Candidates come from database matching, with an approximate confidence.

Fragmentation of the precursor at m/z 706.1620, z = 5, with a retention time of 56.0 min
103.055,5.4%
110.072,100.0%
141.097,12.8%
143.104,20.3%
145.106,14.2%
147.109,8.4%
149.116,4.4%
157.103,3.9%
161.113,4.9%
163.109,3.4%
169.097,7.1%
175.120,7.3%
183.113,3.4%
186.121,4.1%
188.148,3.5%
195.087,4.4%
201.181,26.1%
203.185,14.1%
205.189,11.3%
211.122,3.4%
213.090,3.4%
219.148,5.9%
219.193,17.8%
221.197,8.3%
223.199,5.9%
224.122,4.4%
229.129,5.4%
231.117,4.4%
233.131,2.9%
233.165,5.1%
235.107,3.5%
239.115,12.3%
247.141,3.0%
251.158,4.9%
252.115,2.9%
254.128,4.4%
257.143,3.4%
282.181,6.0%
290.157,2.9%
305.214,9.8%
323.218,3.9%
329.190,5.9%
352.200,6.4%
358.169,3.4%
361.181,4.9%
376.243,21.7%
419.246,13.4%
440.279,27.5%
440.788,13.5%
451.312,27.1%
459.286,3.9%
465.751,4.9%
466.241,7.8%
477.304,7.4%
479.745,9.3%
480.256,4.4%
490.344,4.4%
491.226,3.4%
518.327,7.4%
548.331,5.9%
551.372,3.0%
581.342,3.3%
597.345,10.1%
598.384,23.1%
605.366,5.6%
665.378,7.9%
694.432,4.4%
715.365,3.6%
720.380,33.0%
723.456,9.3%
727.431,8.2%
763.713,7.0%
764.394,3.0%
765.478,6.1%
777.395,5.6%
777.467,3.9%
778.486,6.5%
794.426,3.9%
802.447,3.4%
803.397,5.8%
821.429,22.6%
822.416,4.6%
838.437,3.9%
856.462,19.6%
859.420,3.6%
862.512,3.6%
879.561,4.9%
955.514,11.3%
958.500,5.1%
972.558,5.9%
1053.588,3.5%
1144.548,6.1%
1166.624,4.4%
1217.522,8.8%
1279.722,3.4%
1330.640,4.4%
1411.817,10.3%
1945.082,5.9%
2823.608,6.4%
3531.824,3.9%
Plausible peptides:
* (+304.21)-ATAGDTHLGGEDFDNRLVNHFVEEFK(+304.21) - 90%
PTMs: an iTRAQ 8-plex tag on the N-terminus and an iTRAQ 8-plex tag on K26
Theoretical neutral mass: 3525.7738 Da
Mass error: -0.1 ppm
Share of listed intensity explained: 36%
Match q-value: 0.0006
Protein's organism: Homo sapiens
Observed mass: 3525.774 Da
Fragment annotation: H immonium = 110.07, cleaved tag = 305.21, b1 = 376.24, y1 = 451.31, b2-H2O = 459.29, b2 = 477.30, b7 2+ = 479.75, b3 = 548.33, y2 = 598.38, b4 = 605.37, b5 = 720.38, y3 = 727.43, b6 = 821.43, y4 = 856.46, b7 = 958.50, b19 2+ = 1144.55

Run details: The biological source of the sample is Homo sapiens. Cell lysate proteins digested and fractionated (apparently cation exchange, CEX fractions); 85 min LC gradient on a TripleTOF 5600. Conditions of this sample: strain: Calu-3; material: cells. enzyme=trypsin. Acquisition instrument: TripleTOF 5600.